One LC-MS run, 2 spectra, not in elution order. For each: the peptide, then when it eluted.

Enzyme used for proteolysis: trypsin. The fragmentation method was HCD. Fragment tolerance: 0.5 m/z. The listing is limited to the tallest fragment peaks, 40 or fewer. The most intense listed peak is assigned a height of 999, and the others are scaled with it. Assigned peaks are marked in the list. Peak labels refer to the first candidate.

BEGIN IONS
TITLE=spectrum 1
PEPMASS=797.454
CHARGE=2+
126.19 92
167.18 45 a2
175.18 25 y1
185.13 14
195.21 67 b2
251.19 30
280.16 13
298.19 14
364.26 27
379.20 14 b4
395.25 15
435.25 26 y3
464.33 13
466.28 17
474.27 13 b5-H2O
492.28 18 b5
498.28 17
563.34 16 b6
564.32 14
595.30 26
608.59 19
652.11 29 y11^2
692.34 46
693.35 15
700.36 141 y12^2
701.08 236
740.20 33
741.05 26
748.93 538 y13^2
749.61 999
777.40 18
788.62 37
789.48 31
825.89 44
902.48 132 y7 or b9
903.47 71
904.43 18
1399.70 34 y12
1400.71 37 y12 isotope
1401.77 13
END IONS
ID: PPPSLAEPLKELFR (prob. 99%)
tR = 133.2 min

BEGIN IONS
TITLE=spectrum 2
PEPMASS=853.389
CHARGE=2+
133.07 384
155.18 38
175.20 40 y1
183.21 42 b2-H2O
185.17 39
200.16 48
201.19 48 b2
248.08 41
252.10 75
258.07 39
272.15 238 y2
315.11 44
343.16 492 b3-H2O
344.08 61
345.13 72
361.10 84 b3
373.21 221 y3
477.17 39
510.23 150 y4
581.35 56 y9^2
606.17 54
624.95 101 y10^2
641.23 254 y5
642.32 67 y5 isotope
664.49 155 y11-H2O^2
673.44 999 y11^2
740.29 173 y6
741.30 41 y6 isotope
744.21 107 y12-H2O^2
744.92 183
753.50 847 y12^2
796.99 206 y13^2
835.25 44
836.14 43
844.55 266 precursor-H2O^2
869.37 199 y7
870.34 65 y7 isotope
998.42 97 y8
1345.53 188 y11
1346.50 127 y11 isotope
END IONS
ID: LSC[Carbamidomethyl]PSYEEVMHTPR (prob. 99%)
tR = 99.2 min